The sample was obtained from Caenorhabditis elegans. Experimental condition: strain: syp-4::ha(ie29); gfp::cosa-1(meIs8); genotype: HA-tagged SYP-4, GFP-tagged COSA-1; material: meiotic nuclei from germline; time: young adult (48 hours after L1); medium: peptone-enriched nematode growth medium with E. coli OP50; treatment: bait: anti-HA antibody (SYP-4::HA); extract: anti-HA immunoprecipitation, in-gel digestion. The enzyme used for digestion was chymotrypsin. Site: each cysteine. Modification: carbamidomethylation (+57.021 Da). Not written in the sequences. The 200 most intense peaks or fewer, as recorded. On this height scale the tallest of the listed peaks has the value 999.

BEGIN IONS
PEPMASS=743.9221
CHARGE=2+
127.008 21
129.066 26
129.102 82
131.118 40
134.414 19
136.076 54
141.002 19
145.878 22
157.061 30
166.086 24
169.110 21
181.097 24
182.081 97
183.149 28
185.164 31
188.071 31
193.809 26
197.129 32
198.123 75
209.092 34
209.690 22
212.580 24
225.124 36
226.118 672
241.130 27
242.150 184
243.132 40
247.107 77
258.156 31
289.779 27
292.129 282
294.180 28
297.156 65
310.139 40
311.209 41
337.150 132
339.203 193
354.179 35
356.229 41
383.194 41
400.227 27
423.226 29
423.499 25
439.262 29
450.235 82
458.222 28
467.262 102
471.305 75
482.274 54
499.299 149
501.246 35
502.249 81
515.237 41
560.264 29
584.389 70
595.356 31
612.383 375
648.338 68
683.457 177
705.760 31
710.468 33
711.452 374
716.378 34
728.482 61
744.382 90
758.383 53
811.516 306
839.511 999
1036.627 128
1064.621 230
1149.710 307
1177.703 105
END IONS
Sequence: TRAAVIVQPQLQY
ID confidence: confident
Molecular formula: C67H111N19O19 | Bond coverage: 9 of 12 | Taxon: Caenorhabditis elegans | Neutral mass: 1485.830 Da | Order taken from the database: T1-R2, P9-Q10
Peak annotations:
| m/z | ion |
|---|---|
| 136.076 | imm(Y) |
| 182.081 | y_1 |
| 241.130 | b_2-NH3 |
| 242.150 | int(AAV) |
| 258.156 | b_2 |
| 292.129 | y_2-H2O |
| 310.139 | y_2 |
| 339.203 | int(PQL) |
| 354.179 | int(QPQ) |
| 356.229 | b_7++ |
| 400.227 | b_4 |
| 423.226 | y_3 |
| 467.262 | int(QPQL) |
| 471.305 | a_5 |
| 482.274 | b_5-NH3 |
| 499.299 | b_5 |
| 584.389 | a_6 |
| 595.356 | b_6-NH3 |
| 612.383 | b_6 |
| 648.338 | y_5 |
| 683.457 | a_7 |
| 711.452 | b_7 |
| 811.516 | a_8 |
| 839.511 | b_8 |
| 1036.627 | a_10 |
| 1064.621 | b_10 |
| 1149.710 | a_11 |
| 1177.703 | b_11 |